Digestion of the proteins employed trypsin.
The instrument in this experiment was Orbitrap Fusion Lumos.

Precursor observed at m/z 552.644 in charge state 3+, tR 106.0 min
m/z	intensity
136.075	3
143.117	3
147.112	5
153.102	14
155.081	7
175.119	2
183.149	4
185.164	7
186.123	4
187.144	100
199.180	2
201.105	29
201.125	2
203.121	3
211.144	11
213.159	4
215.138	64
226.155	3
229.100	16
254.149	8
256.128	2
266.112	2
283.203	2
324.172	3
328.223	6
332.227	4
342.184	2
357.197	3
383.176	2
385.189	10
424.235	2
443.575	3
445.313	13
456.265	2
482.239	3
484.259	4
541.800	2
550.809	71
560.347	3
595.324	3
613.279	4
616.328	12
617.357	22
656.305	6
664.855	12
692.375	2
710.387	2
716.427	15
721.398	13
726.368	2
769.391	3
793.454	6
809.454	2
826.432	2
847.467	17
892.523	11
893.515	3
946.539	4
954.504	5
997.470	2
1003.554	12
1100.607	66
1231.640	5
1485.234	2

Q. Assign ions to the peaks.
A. {"y1 +K": 147.112, "y3 +GK": 332.227, "y4 +I": 445.313, "y6 +GD": 617.357, "y7 +V": 716.427, "y8 +M": 847.467, "y8 2+": 424.235, "y9 +V": 946.539, "y10 +G": 1003.554, "y11 +P": 1100.607, "y11 2+": 550.809, "y12 +M": 1231.640, "y12 2+": 616.328, "y13 2+ +P": 664.855, "y13 3+": 443.575, "y14 2+ +L": 721.398, "b2 +TL": 215.138, "b3 +L": 328.223, "b7": 710.387, "b8 +V": 809.454, "y11-H2O 2+": 541.800, "b7-H2O": 692.375, "a2": 187.144, "internal PG": 155.081, "internal LP-CO": 183.149, "internal GK": 186.123, "internal PM-CO": 201.105, "internal LP": 211.144, "internal PM": 229.100, "internal PGV": 254.149, "internal LPM": 342.184, "internal PMPG": 383.176, "internal MPGV": 385.189, "internal PMPGV": 482.239, "internal PGVMV": 484.259, "internal PMPGVM": 613.279}

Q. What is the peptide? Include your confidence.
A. TLLPMPGVMVGDIGKK - firm